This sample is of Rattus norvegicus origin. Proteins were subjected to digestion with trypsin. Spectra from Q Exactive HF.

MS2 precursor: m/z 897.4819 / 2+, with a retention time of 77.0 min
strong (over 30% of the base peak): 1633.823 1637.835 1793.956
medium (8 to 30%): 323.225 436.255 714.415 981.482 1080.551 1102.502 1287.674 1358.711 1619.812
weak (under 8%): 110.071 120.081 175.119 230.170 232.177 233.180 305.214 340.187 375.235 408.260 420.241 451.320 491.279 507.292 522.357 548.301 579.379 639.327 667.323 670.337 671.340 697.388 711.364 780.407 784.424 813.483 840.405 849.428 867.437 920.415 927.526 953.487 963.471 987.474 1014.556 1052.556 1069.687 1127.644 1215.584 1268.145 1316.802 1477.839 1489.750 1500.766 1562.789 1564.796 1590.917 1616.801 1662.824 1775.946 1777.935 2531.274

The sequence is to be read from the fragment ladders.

Precursor at m/z 897.4819 and 2+, hence neutral mass 1792.949 Da.

y ions read from the C-terminal end; the starting point is water plus a proton (19.018):
y1 175.119: +156.101 = R
y3 375.235: +200.116 = a mass that would fit L/I + S, or T + V
y? 714.415: +339.180 = a stretch of undetermined residues
y? 813.483: +99.068 = V
y? 927.526: +114.043 = N
y? 1014.556: +87.030 = S
y? 1127.644: +113.088 = L/I
y? 1287.674: +160.030 = C(+57.02)
y? 1358.711: +71.037 = A
What remains between the final y ion and the whole peptide (MH+)? 435.25 = M with the terminal +304.21

b-ion series, N-terminus onward, starting at 1.007 (a proton):
b1 436.255: +435.248 = M with the terminal +304.21
b2 507.292: +71.037 = A
b3 667.323: +160.031 = C(+57.02)
b4 780.407: +113.084 = L/I
b5 867.437: +87.030 = S
b6 981.482: +114.045 = N
b7 1080.551: +99.069 = V

Together the steps give [+304.2071]-MAC[+57.0215]LSNV[gap 339.180][gap 200.116]R, with each open stretch written as its mass. Mass does not tell L from I, so L stands for either.

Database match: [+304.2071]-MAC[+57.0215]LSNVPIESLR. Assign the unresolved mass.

339.180 Da is PIE, whose residues add up to 339.179.
200.116 Da is SL, whose residues add up to 200.116.
Its calculated mass is 1792.950 Da, and the precursor gives 1792.949.

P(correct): 99%
Annotation: 175.119 [y1], 375.235 [y3], 714.415 [y6], 813.483 [y7], 927.526 [y8], 1014.556 [y9], 1127.644 [y10], 1287.674 [y11], 1358.711 [y12], 436.255 [b1], 507.292 [b2], 667.323 [b3], 780.407 [b4], 867.437 [b5], 981.482 [b6], 1080.551 [b7], 697.388 [y6-NH3], 671.340 [y12-NH3++], 849.428 [b5-H2O], 963.471 [b6-H2O], 408.260 [a1], 639.327 [a3], 953.487 [a6], 1052.556 [a7], 1793.956 [p], 340.187 [PIE internal], 305.214 [tag ion]